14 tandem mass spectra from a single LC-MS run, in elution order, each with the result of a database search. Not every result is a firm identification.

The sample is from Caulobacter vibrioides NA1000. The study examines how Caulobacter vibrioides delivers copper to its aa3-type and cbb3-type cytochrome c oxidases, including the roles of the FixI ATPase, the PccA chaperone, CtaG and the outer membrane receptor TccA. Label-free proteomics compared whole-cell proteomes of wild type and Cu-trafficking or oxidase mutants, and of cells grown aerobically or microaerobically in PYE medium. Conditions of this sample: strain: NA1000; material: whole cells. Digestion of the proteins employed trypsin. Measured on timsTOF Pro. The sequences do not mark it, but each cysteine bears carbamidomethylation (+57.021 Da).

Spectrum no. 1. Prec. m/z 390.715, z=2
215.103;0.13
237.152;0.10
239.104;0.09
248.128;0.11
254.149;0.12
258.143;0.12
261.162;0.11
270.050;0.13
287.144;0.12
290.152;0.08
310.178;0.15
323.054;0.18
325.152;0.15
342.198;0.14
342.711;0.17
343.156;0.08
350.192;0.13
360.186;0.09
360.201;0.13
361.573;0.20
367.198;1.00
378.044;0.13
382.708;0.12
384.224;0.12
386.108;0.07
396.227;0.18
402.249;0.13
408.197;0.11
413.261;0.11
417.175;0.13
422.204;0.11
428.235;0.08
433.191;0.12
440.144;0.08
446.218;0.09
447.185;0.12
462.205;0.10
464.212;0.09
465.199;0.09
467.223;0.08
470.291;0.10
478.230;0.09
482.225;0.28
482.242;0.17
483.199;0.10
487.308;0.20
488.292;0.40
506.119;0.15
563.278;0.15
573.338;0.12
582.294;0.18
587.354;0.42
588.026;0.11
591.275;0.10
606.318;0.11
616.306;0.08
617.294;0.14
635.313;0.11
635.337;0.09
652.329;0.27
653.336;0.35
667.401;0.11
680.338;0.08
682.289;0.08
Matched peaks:
310.178	y2 +YK
367.198	y3 +G
482.225	y4 +D
652.329	y6 +AV
464.212	y4-H2O
465.199	y4-NH3
563.278	y5-H2O
635.313	y6-NH3
396.227	b4-H2O
616.306	b6-H2O
617.294	b6-NH3
What it could be:
#1 KAVDGYK (confidence 0.95)
Share of listed intensity explained: 26%
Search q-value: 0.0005
From protein: Pyridine nucleotide-disulfide oxidoreductase domain-containing protein 2 (CCNA_03221, A0A0H3CEC1)
Taxon: Caulobacter vibrioides

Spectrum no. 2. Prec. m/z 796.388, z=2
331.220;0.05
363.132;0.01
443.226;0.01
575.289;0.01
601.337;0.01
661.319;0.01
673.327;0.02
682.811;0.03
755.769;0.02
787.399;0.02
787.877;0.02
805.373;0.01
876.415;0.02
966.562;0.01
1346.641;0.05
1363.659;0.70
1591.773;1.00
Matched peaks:
331.220	y2 +RR
575.289	y4 +ED
805.373	y6 +TE
876.415	y7 +A
1363.659	y11
787.399	b7
1346.641	y11-NH3
673.327	y11-H2O++
787.877	precursor-NH3++
1591.773	precursor
What it could be:
#1 IDPNYLATEEDRR (confidence 0.90)
Share of listed intensity explained: 95%
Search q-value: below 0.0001
From protein: GMC family oxidoreductase (CCNA_01337, A0A0H3C713)
Taxon: Caulobacter vibrioides

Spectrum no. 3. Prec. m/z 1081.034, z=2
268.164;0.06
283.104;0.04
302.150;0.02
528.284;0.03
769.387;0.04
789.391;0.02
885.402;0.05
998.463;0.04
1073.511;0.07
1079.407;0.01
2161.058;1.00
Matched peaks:
885.402	y7
998.463	y8 +I
302.150	b3 +FPG
2161.058	precursor
What it could be:
#1 FPGIAAPHKEDICYATTNR (confidence 0.60)

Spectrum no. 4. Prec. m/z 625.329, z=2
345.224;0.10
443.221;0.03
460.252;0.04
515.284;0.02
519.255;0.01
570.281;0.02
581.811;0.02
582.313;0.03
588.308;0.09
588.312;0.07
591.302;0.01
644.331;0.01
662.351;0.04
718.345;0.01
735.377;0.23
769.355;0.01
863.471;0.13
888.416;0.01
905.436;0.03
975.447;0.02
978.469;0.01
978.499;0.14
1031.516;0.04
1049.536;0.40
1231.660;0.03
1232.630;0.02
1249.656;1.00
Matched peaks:
345.224	y3 +LGR
460.252	y4 +D
588.308	y5 +Q
735.377	y6 +F
863.471	y7 +K
978.499	y8 +D
1049.536	y9 +A
581.811	y10++ +I
515.284	b5
662.351	b6 +F
905.436	b8 +QD
443.221	y4-NH3
718.345	y6-NH3
888.416	b8-NH3
1249.656	precursor
519.255	int(DKFQ)
582.313	y10++ iso1
What it could be:
#1 SIADKFQDLGR (confidence 0.99)
Share of listed intensity explained: 90%
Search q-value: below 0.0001
From protein: Probable GTP-binding protein EngB (engB, B8H1E7)
Taxon: Caulobacter vibrioides

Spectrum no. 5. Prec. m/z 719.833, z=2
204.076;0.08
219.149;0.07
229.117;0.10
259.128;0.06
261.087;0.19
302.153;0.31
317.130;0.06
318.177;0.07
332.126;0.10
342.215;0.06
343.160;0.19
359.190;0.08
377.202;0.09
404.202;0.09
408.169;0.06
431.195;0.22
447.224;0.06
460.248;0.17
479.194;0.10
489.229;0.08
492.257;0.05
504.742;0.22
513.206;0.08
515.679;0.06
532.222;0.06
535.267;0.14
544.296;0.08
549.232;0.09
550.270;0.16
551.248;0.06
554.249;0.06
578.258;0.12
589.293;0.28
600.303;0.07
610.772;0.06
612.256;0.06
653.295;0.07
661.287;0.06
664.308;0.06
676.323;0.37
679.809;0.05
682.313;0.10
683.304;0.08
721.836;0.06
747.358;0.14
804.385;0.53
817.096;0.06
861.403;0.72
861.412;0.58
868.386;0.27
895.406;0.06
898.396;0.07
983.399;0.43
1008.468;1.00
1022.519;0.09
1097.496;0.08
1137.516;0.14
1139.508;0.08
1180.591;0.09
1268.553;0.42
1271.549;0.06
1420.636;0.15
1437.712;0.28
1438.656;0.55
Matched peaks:
377.202	y3 +ETK
535.267	y5 +SA
682.313	y6 +M(ox)
868.386	y7 +W
983.399	y8 +D
229.117	b2 +ID
343.160	b3 +N
359.190	y3-H2O
664.308	y6-H2O
804.385	y7-CH4SO
554.249	b5-NH3
What it could be:
#1 IDNLDWM(ox)SAETK (confidence 0.90)
Share of listed intensity explained: 19%
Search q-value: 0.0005
From protein: Zinc metalloprotease (CCNA_03619, A0A0H3CCN8)
Taxon: Caulobacter vibrioides

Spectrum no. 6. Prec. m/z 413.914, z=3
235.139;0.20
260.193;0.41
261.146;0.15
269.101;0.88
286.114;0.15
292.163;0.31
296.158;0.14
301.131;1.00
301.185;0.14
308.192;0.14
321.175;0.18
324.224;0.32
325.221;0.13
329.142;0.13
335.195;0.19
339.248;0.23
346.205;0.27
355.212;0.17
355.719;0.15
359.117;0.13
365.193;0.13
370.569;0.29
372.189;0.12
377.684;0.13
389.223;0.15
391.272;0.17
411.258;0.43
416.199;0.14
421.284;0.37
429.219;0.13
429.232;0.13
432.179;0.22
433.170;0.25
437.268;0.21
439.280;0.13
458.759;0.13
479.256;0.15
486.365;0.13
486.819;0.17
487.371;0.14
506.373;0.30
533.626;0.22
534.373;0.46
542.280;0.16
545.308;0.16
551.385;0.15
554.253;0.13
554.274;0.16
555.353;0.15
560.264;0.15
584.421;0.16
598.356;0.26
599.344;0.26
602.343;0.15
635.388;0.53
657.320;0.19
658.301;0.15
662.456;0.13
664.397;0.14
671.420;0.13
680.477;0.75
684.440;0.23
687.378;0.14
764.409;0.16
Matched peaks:
260.193	y2 +LK
486.365	y4 +LL
680.477	y6 +PP
560.264	b4
657.320	b5 +P
377.684	b6++ +P
What it could be:
#1 MHYKPPLLLK (confidence 0.90)
Share of listed intensity explained: 12%
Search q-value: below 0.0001
From protein: PemK-family protein (CCNA_03255, A0A0H3CBX1)
Taxon: Caulobacter vibrioides

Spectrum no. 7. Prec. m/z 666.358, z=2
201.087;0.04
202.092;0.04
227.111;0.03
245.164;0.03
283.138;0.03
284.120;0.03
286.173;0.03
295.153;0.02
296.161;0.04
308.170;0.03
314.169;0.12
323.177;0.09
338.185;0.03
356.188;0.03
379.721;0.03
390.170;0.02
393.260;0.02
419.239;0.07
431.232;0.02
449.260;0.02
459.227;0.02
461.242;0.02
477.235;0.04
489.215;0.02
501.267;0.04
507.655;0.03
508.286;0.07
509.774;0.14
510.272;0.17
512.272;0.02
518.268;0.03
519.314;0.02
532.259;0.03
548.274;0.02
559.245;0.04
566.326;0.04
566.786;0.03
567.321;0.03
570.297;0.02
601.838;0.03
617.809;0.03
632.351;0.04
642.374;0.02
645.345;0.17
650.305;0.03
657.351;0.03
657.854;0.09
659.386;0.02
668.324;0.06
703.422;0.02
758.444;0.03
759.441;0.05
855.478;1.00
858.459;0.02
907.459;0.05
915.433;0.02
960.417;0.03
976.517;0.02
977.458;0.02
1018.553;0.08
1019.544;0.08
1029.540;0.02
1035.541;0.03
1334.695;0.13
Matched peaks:
338.185	y2 +YR
508.286	y4 +AV
645.345	y5 +H
323.177	y5++
758.444	y6 +L
379.721	y6++
855.478	y7 +P
1018.553	y8 +Y
509.774	y8++
566.326	y9++ +I
601.838	y10++ +A
201.087	b2 +EA
314.169	b3 +I
477.235	b4 +Y
419.239	y3-H2O
501.267	y8-NH3++
296.161	b3-H2O
459.227	b4-H2O
976.517	b9-H2O
570.297	b10-H2O++
286.173	a3
657.351	precursor-H2O++
657.854	precursor-NH3++
308.170	int(HAV)
510.272	y8++ iso1
What it could be:
#1 EAIYPLHAVYR (confidence 0.99)
Share of listed intensity explained: 66%
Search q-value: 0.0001
From protein: LysR-family transcriptional regulator (CCNA_00832, A0A0H3C6M6)
Taxon: Caulobacter vibrioides

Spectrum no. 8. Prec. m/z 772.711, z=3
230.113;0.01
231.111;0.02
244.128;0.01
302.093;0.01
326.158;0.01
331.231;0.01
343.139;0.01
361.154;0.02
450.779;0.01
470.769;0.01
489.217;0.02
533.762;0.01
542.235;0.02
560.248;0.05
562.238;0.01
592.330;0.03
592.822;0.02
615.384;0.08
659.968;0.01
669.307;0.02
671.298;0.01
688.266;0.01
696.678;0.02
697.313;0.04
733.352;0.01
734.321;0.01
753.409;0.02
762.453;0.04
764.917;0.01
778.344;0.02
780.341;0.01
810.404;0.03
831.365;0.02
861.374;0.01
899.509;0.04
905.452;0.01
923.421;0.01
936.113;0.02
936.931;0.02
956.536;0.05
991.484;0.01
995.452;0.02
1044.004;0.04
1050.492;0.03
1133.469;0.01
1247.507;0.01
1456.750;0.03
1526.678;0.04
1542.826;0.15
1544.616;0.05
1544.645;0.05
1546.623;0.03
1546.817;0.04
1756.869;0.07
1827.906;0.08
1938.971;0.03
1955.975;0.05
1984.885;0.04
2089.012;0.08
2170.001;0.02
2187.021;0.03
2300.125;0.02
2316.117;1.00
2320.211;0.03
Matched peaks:
331.231	y3 +LAK
615.384	y6 +GLN
762.453	y7 +F
899.509	y8 +H
956.536	y9 +G
592.330	y11++ +NI
1456.750	y14 +SAD
810.404	y15++ +Y
1756.869	y16 +H
1827.906	y17 +A
1955.975	y18 +Q
1044.004	y19++ +M
230.113	b2 +TQ
361.154	b3 +M
489.217	b4 +Q
560.248	b5 +A
697.313	b6 +H
1133.469	b10
1247.507	b11 +N
2170.001	b20
905.452	y17-H2O++
1938.971	y18-NH3
343.139	b3-H2O
542.235	b5-H2O
2316.117	precursor
What it could be:
#1 TQMQAHYSADNIGHFGLNLAK (confidence 0.99)
Share of listed intensity explained: 65%
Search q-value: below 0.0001
From protein: Ribonuclease R (rnr, A0A0H3CAS2)
Taxon: Caulobacter vibrioides

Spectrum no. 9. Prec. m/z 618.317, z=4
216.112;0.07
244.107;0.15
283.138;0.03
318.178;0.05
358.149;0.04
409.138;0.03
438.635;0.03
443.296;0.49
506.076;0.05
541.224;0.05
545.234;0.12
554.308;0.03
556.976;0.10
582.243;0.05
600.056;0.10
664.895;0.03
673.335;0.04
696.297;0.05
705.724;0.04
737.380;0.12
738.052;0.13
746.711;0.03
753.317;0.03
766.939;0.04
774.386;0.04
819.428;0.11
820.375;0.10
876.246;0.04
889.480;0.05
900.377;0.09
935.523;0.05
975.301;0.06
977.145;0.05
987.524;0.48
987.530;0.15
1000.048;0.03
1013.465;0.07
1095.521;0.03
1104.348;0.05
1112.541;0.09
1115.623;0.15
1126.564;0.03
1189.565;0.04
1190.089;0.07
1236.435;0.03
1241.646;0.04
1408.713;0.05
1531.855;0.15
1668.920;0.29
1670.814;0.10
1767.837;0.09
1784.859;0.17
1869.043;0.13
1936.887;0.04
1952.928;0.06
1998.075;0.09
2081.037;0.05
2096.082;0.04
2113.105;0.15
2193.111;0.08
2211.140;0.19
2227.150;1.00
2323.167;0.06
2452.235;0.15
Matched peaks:
443.296	y4
819.428	y7 +NFD
987.524	y9 +PA
1115.623	y10 +K
1531.855	y14
1668.920	y15 +H
556.976	y15+++
1869.043	y17 +TV
1998.075	y18 +E
2113.105	y19 +D
2227.150	y20 +N
244.107	b2 +GW
358.149	b3 +N
2096.082	y19-NH3
216.112	a2
283.138	int(PAN)
318.178	int(GFL)
545.234	int(PANFD)
What it could be:
#1 GWNDETVHGFLVKPANFDPAKK (confidence 0.90)
Share of listed intensity explained: 55%
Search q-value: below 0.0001
From protein: Acylamino-acid-releasing enzyme (CCNA_02065, A0A0H3C9P9)
Taxon: Caulobacter vibrioides

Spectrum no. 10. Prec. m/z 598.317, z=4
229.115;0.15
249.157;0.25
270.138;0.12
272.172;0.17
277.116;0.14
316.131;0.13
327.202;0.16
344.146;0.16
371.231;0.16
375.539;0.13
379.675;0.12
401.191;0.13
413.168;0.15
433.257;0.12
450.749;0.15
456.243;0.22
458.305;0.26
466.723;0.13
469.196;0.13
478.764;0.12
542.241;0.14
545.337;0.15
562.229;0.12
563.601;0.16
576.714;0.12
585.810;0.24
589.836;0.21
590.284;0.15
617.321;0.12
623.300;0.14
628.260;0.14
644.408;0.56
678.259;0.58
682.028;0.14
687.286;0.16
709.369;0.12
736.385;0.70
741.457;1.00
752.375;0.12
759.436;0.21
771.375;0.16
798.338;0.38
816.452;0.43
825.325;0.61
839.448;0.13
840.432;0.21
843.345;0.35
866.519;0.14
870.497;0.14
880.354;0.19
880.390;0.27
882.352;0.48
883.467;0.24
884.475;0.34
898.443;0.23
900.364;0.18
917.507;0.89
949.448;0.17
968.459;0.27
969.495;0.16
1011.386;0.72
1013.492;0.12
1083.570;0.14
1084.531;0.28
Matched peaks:
545.337	y4
644.408	y5 +V
759.436	y6 +D
917.507	y8 +TG
450.749	y8-NH3++
249.157	a2
What it could be:
#1 YIAGWKPGTAEWITGDVELKR (confidence 0.90)
Share of listed intensity explained: 14%
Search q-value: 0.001
From protein: Uncharacterized protein (CCNA_01784, A0A0H3C8T9)
Taxon: Caulobacter vibrioides

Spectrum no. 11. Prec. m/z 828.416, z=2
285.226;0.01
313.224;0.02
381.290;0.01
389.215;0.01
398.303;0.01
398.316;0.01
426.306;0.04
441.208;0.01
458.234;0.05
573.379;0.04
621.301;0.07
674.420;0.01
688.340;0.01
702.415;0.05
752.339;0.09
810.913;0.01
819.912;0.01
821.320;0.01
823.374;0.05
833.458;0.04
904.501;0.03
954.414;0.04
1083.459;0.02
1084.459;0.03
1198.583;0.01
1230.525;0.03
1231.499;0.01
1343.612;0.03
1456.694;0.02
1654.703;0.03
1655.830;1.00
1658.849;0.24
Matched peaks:
458.234	y4
621.301	y5 +Y
752.339	y6 +M
823.374	y7 +A
954.414	y8 +M
1083.459	y9 +E
1230.525	y10 +F
1343.612	y11 +L
1456.694	y12 +I
313.224	b3 +KAI
426.306	b4 +L
573.379	b5 +F
702.415	b6 +E
833.458	b7 +M
904.501	b8 +A
1198.583	b10 +MY
441.208	y4-NH3
285.226	a3
674.420	a6
819.912	precursor-NH3++
1655.830	precursor
1084.459	y9 iso1
What it could be:
#1 KAILFEMAMYPGER (confidence 0.99)
Share of listed intensity explained: 82%
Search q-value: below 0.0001
From protein: Xaa-pro dipeptidyl-peptidase (CCNA_02237, A0A0H3CBJ5)
Taxon: Caulobacter vibrioides

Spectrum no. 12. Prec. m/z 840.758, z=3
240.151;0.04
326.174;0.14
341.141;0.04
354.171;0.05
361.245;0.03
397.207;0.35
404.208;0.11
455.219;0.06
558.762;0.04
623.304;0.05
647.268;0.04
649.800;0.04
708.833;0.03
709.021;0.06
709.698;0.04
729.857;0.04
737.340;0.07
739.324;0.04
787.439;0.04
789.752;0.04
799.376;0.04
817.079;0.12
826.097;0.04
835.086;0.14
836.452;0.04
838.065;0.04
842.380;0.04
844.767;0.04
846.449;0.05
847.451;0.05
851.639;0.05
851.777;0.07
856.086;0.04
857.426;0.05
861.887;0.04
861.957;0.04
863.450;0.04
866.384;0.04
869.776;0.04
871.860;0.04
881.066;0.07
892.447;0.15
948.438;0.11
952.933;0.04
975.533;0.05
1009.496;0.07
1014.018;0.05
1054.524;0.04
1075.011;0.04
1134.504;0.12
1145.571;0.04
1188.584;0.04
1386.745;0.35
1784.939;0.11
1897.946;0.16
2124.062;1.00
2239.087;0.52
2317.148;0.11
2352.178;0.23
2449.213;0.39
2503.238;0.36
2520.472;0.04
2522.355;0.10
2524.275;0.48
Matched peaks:
404.208	y4
1386.745	y13
1897.946	y17
1014.018	y18++ +E
2124.062	y19 +P
2239.087	y20 +D
2352.178	y21 +I
2449.213	y22 +P
817.079	y22+++
397.207	b4
623.304	b6 +PE
737.340	b7 +N
948.438	b9 +PN
1134.504	b10 +W
1009.496	b18++
2317.148	b21 +VAE
835.086	precursor-NH3+++
What it could be:
#1 APIDPENPNWPTTLKDDLVAEGK (confidence 0.99)
Share of listed intensity explained: 56%
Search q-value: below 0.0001
From protein: TonB-dependent receptor (CCNA_00615, A0A0H3C5V2)
Taxon: Caulobacter vibrioides

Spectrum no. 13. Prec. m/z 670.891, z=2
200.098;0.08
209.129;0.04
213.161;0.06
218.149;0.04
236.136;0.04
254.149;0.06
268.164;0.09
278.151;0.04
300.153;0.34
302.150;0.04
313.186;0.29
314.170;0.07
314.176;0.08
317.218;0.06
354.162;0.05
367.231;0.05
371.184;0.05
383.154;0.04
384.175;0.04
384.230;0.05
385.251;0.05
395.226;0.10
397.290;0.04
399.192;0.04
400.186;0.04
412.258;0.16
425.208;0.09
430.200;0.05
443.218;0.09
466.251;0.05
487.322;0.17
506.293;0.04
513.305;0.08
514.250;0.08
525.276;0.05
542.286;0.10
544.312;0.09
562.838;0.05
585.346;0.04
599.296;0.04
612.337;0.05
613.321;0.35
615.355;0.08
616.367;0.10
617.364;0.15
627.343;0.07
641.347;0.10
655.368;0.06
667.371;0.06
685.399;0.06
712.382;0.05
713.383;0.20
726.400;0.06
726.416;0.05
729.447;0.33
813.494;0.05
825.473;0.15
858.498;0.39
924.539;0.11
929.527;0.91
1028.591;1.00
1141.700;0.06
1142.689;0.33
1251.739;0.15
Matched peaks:
218.149	y2 +AK
317.218	y3 +V
487.322	y5 +AV
616.367	y6 +E
729.447	y7 +L
858.498	y8 +E
929.527	y9 +A
1028.591	y10 +V
1141.700	y11 +L
313.186	b3 +AQL
412.258	b4 +V
612.337	b6 +AE
506.293	y10-NH3++
562.838	y11-NH3++
1251.739	y12-H2O
395.226	b4-NH3
213.161	int(LV)
300.153	int(VAE)
314.170	int(AEL)
What it could be:
#1 AQLVAELEAVVAK (confidence 0.99)
Share of listed intensity explained: 55%
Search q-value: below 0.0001
From protein: Cobalt-zinc-cadmium resistance protein czcA (CCNA_02473, A0A0H3CC70)
Taxon: Caulobacter vibrioides

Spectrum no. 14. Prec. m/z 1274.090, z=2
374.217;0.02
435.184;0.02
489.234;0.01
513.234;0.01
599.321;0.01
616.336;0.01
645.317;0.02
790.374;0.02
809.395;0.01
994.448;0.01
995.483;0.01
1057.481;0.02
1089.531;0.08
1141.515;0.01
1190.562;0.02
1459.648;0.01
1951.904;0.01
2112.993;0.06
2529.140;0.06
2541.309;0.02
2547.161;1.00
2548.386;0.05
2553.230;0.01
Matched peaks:
374.217	y4
616.336	y6 +IE
1089.531	y10
1190.562	y11 +T
2112.993	y19
435.184	b4
645.317	b6 +PL
994.448	b9 +YDA
1141.515	b10 +F
599.321	y6-NH3
790.374	b7-H2O
2547.161	precursor
What it could be:
#1 EGFTPLYDAFDTTPFNDIEGAAR (confidence 0.90)
Share of listed intensity explained: 85%
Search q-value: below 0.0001
From protein: Acetylornithine aminotransferase 1 (argD1, Q9AAL3)
Taxon: Caulobacter vibrioides